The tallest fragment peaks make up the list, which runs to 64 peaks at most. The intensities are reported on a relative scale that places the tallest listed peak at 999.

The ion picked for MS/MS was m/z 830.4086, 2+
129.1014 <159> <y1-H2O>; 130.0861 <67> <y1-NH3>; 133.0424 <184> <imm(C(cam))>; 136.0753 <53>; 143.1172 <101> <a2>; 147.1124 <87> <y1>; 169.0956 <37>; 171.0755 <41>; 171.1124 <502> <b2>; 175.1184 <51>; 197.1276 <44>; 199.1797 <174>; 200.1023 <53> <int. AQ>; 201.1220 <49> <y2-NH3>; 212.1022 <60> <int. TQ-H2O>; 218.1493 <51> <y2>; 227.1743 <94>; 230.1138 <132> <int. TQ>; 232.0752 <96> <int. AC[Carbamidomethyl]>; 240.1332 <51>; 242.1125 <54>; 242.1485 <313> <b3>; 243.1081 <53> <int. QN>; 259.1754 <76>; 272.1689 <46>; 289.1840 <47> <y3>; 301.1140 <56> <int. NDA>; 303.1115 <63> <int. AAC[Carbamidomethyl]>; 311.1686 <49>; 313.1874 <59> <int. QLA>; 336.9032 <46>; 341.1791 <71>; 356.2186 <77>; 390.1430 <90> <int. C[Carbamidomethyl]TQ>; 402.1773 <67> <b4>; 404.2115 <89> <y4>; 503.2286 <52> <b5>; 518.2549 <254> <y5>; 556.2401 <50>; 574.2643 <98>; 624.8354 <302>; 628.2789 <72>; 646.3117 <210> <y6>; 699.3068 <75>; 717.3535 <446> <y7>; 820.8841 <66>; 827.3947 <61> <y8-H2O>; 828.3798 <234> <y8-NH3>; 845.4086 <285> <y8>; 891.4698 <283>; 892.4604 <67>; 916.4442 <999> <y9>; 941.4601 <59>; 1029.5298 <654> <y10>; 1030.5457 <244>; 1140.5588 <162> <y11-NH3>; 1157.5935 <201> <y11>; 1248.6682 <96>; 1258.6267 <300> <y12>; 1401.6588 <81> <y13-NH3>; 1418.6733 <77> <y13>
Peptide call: VAAC[Carbamidomethyl]TQLAQAQNDAAK
Confidence in the match: 99%
Elemental formula: C67H114N22O25S | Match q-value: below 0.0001 | Source protein: Helicase ATP-binding domain-containing protein (PANT1444_LOCUS15776, A0A7S0HQI1) | Residues: 324-339 | Species: Phaeocystis antarctica | Order not fixed by the main ion series: V1-A2

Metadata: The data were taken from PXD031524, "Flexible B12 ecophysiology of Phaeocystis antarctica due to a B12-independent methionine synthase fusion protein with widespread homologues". Sampled organism(s): Phaeocystis antarctica. For digestion, trypsin was used. MS used: Q Exactive.